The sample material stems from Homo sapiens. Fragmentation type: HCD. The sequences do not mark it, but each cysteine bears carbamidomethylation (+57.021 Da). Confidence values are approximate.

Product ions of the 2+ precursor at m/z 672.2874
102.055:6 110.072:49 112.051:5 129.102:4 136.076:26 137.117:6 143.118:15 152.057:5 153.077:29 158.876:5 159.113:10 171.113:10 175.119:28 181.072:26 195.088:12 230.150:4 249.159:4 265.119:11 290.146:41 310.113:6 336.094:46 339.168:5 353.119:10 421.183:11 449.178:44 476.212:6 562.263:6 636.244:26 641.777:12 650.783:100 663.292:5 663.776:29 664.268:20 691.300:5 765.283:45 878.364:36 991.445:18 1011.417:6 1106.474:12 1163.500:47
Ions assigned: y1 175.119, y2 290.146, y4 476.212, y5 636.244, y6 765.283, y7 878.364, y8 991.445, y9 1106.474, y10 1163.500, b1 181.072, b3 353.119, y5-NH3²⁺ 310.113, a1 153.077, p-NH3²⁺ 663.776, Imm-E 102.055, Imm-H 110.072
Rank 1: [+43.0058]-HGDLLECADDR (confidence 0.99)
Intensity explained: 52%
Protein: Albumin (ALB, P02768)
Residues: 271-281
Stretches of unproven order: A8-D9